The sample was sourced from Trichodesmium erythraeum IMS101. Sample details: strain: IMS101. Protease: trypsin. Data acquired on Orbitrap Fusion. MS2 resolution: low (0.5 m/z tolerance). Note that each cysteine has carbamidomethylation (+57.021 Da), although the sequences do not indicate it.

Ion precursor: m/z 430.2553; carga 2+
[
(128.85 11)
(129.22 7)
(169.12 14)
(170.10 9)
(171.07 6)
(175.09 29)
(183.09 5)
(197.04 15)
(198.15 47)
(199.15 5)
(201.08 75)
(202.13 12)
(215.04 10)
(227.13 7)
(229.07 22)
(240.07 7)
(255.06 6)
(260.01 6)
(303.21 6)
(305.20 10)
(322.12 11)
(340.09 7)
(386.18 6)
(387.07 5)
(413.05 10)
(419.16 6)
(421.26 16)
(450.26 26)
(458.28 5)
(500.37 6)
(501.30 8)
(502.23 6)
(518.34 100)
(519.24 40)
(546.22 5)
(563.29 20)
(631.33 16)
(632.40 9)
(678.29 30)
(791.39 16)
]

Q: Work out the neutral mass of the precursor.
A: 858.496 Da, calculated as (m/z − 1.00728) × 2.

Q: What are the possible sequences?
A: DLIPVFR
How sure: firm, 99%
Other candidates: none found

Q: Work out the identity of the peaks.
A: 175.09 y1, 201.08 a2, 229.07 b2, 305.20 y2-NH3, 322.12 y2, 501.30 y4-NH3, 518.34 y4, 519.24 y4 M+1, 631.33 y5, 632.40 y5 M+1

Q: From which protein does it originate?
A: NmrA-like (Tery_3457, Q10YX5), residues 299 to 305.

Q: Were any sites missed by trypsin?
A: Zero missed sites.